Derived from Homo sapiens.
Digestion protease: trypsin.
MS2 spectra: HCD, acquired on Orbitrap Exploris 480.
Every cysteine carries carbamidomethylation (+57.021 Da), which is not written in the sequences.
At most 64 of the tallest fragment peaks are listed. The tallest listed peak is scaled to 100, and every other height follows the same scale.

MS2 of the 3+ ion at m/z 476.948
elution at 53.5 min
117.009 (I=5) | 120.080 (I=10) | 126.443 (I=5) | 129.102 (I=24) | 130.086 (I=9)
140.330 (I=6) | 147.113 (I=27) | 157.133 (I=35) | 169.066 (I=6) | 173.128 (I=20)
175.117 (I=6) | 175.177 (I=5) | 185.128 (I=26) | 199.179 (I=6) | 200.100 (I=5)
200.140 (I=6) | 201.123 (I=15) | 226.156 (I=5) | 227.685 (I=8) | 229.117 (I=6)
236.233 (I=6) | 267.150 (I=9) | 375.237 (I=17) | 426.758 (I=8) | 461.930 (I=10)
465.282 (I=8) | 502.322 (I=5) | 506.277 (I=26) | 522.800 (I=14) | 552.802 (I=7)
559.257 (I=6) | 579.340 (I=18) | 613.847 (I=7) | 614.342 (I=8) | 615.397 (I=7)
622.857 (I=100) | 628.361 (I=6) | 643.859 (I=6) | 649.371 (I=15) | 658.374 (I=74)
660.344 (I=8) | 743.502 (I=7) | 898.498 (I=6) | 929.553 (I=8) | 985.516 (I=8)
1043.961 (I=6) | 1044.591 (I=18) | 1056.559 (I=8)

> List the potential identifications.
* LASLDGEKLELLK: firm

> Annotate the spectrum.
y11^2 = 622.857; y12^2 = 658.374; a2 = 157.133; y1 = 147.113; b2 = 185.128; y1-18 = 129.102; int. SL-28 = 173.128; y10^2 = 579.340; y9 = 1044.591; int. SL = 201.123; y12-18^2 = 649.371; y9^2 = 522.800; y1-17 = 130.086; y8 = 929.553; b10 = 1056.559; y8^2 = 465.282; y11-17^2 = 614.342; y11-18^2 = 613.847; y6 = 743.502; y5 = 615.397; int. LD = 229.117; y4 = 502.322

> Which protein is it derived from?
Protein NOXP20 (FAM114A1, Q8IWE2), residues 320 to 332.

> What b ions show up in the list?
b2 and b10.

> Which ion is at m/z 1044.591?
m/z 1044.591: y9, the last 9 residues (DGEKLELLK), charge 1+.

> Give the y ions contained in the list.
y1, y4, y5, y6, y8, y9, y10, y11 and y12.